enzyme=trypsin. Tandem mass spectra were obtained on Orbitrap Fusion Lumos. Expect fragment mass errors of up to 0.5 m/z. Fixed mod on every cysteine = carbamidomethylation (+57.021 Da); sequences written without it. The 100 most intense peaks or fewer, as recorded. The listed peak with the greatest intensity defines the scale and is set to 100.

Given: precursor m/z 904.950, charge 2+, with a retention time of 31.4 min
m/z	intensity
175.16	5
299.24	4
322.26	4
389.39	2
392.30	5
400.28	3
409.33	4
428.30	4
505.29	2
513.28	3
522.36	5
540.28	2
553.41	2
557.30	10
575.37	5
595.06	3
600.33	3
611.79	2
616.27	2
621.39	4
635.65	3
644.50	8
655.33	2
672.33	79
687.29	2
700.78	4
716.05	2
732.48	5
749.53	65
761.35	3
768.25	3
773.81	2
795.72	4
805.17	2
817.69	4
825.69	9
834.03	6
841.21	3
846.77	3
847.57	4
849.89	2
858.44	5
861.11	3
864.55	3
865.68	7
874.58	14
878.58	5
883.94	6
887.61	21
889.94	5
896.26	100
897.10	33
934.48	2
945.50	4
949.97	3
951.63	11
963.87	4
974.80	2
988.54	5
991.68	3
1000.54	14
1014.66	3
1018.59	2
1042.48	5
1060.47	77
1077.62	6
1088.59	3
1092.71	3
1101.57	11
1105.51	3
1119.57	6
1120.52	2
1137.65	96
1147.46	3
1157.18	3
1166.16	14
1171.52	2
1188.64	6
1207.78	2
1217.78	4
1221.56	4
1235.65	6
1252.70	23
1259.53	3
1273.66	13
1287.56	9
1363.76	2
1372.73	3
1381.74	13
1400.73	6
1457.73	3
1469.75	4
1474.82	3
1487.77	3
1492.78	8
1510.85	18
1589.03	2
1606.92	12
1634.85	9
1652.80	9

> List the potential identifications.
AAREEDWSDKVLSFR - very strong

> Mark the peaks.
896.26 parent-H2O++, 1137.65 y9, 672.33 b6, 1060.47 b9, 749.53 y6, 1252.70 y10, 1510.85 y12, 1381.74 y11, 1606.92 a14, 951.63 y8, 557.30 b5, 1287.56 b11, 1634.85 b14, 1492.78 y12-H2O, 1119.57 y9-H2O, 834.03 y13++, 1235.65 y10-NH3, 1400.73 b12, 1188.64 b10, 858.44 b7, 392.30 y3-NH3, 522.36 y4, 1042.48 b9-H2O, 732.48 y6-NH3, 175.16 y1, 847.57 y7-NH3, 409.33 y3, 621.39 y5, 945.50 b8, 322.26 y2, 1469.75 b13-H2O, 299.24 b3, 428.30 b4, 1372.73 a12, 864.55 y7, 1487.77 b13, 400.28 a4, 505.29 y4-NH3, 934.48 y8-NH3, 1363.76 y11-H2O, 1120.52 y9-H2O iso1, 655.33 b6-NH3, 540.28 b5-NH3, 1171.52 b10-NH3

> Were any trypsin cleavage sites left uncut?
2, after R3 and K10.